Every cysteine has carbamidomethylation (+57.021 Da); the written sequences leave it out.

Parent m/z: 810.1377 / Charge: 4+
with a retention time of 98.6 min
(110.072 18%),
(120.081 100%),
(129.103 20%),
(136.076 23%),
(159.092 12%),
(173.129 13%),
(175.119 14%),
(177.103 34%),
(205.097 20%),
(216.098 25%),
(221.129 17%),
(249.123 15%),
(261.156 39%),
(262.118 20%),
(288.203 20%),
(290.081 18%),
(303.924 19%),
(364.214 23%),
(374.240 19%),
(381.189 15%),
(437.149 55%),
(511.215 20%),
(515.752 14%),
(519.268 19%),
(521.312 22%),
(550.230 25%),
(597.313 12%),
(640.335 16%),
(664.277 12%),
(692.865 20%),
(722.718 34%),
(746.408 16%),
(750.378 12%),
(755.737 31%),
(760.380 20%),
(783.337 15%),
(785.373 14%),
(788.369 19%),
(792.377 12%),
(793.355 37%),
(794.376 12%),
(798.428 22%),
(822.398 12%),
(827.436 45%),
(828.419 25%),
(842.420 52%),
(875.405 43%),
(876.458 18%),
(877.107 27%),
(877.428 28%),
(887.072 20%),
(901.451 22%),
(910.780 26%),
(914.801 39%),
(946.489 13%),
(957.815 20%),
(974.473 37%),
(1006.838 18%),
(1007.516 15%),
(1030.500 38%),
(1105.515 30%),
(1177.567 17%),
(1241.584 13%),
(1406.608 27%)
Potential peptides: {"GFGFVTFENEDVVEKVCEIHFHEINNK": "tentative"}
Matched peaks:
immonium H	110.072
immonium F	120.081
y1-H2O	129.103
a2	177.103
b2	205.097
y2	261.156
b3	262.118
y7	901.451
y20^2+	1241.584
Looks chimeric with: SGFARPGDLEFEDFSQVINRVPSDSSLGTPDGRPELR/5 at m/z 810.40, with y1 175.119, y2 288.203, b5 519.268, b8 788.369, b10 1030.500, b11 1177.567

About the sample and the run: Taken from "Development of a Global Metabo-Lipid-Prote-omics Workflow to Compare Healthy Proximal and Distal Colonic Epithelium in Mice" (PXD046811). Taxon: Mus musculus. Conditions of this sample: genotype: wild type; health: healthy. Protease for the digest: trypsin. The peptide ions were fragmented by HCD; the mass spectrometer was Q Exactive HF-X.